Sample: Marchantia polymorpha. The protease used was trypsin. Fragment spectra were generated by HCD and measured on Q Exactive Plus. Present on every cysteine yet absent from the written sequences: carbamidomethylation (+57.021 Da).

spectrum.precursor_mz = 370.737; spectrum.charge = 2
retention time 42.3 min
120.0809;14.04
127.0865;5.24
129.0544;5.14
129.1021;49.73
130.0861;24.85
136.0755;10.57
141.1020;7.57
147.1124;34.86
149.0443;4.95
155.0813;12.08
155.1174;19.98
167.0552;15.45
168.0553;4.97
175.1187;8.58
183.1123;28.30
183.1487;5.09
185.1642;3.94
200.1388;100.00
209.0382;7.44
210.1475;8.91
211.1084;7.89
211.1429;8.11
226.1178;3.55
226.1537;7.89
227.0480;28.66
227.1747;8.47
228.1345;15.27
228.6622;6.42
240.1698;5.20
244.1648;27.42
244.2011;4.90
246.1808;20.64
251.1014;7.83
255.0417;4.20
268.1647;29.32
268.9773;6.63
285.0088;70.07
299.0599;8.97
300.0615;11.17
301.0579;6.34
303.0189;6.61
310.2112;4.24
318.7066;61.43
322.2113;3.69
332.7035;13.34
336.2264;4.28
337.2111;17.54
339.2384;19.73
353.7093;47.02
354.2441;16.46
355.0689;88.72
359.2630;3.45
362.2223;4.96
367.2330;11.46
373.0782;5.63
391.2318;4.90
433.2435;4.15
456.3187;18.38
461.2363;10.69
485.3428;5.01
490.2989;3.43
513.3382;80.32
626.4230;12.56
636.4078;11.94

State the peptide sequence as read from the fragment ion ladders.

Since the precursor at m/z 370.737 has charge 2+, its neutral mass is 739.459 Da.

y series, C-terminal end first, starting from the mass of water plus a proton (19.018):
y1 147.1124: +128.0946 = K
y2 246.1808: +99.0684 = V
y3 359.2630: +113.0822 = L/I
y4 456.3187: +97.0557 = P
y5 513.3382: +57.0195 = G
y6 626.4230: +113.0848 = L/I
How far from the last y ion to MH+? 114.04 = N

The matching sequence is NLGPLVK, which has a calculated mass of 739.459 Da. The steps do not tell L from I, so the letters chosen there are not shown by the ladders.

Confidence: confident
Fragment matches: 147.1124 y1 | 246.1808 y2 | 359.2630 y3 | 456.3187 y4 | 228.6622 y4++ | 513.3382 y5 | 626.4230 y6 | 228.1345 b2 | 129.1021 y1-H2O | 130.0861 y1-NH3 | 211.1084 b2-NH3 | 200.1388 a2 | 362.2223 prec-NH3++ | 268.1647 internal-LGP | 310.2112 internal-PLV | 367.2330 internal-GPLV